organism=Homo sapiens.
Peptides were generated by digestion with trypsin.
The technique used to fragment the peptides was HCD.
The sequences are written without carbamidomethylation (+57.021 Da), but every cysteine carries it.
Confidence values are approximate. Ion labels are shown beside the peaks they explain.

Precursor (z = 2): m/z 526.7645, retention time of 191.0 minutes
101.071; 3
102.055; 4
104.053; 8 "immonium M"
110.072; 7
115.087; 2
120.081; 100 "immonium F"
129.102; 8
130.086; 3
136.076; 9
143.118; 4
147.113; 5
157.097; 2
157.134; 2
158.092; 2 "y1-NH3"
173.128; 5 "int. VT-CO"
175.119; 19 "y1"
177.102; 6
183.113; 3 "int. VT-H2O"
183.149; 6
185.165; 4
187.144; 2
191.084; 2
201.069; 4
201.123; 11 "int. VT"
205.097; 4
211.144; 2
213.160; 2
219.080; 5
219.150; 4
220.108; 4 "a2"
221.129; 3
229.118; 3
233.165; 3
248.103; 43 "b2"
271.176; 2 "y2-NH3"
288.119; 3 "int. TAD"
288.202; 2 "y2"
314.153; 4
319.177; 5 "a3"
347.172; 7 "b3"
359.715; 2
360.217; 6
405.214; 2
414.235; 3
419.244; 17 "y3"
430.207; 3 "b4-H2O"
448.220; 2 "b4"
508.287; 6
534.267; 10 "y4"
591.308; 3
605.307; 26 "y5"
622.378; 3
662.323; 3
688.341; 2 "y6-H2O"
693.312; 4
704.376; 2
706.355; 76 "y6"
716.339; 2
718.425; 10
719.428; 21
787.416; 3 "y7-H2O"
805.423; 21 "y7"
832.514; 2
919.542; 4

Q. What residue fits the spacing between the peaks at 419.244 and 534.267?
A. The residue mass of aspartate (D) is 115.027, which matches the gap of 115.023.

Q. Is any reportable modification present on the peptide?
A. Yes. To report: carbamylation on the N-terminus.

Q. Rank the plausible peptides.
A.
#1 [Carbamyl]-GFVTADMIR 99%

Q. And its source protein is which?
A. NADH-cytochrome b5 reductase 1 (CYB5R1, Q9UHQ9), residues 255 to 263.